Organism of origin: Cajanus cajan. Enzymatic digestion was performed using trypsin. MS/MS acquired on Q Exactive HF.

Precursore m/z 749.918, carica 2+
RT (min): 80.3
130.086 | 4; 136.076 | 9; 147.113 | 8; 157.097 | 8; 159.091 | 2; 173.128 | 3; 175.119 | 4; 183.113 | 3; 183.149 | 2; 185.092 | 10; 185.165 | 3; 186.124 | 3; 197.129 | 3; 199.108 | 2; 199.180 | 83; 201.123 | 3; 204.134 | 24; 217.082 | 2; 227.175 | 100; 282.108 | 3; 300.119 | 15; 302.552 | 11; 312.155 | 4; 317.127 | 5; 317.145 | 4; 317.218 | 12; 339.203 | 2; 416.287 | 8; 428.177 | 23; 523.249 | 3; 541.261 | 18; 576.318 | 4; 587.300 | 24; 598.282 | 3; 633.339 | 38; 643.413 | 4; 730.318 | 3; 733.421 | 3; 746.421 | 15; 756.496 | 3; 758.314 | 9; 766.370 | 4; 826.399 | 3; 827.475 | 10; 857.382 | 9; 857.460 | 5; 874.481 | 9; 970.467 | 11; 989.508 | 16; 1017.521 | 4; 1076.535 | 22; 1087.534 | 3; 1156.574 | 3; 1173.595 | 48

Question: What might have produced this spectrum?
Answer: LLVPSDQIGC[+57.0215]VIGK, probability 0.99

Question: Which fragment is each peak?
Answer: 227.18 [b2] | 199.18 [a2] | 1173.60 [y11] | 633.34 [y6] | 587.30 [y11++] | 204.13 [y2] | 428.18 [internal-PSDQ] | 1076.54 [y10] | 541.26 [internal-PSDQI] | 989.51 [y9] | 300.12 [internal-PSD] | 746.42 [y7] | 317.22 [y3] | 185.09 [internal-PS] | 874.48 [y8] | 157.10 [internal-PS-CO] | 416.29 [y4] | 147.11 [y1] | 857.46 [y8-NH3] | 317.13 [internal-GC[+57.0215]V] | 130.09 [y1-NH3] | 576.32 [y5] | 197.13 [internal-VP] | 282.11 [internal-PSD-H2O] | 186.12 [y2-H2O] | 598.28 [internal-PSDQIG] | 1156.57 [y11-NH3]

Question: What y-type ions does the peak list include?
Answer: y1, y2, y3, y4, y5, y6, y7, y8, y9, y10 and y11.

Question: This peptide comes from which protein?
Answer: KH domain-containing protein At4g18375 family (KK1_019251, A0A151TC85), residues 131 to 144 (shared; other genes: 1).